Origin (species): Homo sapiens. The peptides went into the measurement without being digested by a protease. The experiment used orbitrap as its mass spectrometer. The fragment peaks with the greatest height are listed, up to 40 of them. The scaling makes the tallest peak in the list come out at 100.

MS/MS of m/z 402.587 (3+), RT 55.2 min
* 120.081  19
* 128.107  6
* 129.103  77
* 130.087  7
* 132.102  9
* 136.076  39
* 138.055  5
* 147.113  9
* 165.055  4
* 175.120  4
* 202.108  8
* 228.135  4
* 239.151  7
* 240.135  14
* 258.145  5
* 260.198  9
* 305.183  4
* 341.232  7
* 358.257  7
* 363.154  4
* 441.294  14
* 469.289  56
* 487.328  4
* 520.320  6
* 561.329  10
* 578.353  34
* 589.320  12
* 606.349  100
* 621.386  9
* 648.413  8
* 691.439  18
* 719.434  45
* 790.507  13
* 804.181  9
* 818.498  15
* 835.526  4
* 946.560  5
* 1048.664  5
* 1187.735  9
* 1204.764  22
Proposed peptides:
  RLAQHLVQKL (prob. 99%)
Formula: C54H96N18O13
Monoisotopic mass: 1204.7404 Da
Bond coverage: 7 of 9
Residues whose order the peaks leave open: R1-A3
Peaks accounted for:
* 120.081  19 none
* 128.107  6 none
* 129.103  77 none
* 130.087  7 none
* 132.102  9 y_1
* 136.076  39 none
* 138.055  5 none
* 147.113  9 none
* 165.055  4 none
* 175.120  4 none
* 202.108  8 none
* 228.135  4 int VQ
* 239.151  7 none
* 240.135  14 none
* 258.145  5 none
* 260.198  9 y_2
* 305.183  4 none
* 341.232  7 b_3
* 358.257  7 none
* 363.154  4 none
* 441.294  14 a_4
* 469.289  56 b_4
* 487.328  4 y_4
* 520.320  6 none
* 561.329  10 none
* 578.353  34 a_5
* 589.320  12 b_5-NH3
* 606.349  100 b_5
* 621.386  9 none
* 648.413  8 none
* 691.439  18 a_6
* 719.434  45 b_6
* 790.507  13 a_7
* 804.181  9 none
* 818.498  15 b_7
* 835.526  4 none
* 946.560  5 b_8
* 1048.664  5 none
* 1187.735  9 none
* 1204.764  22 none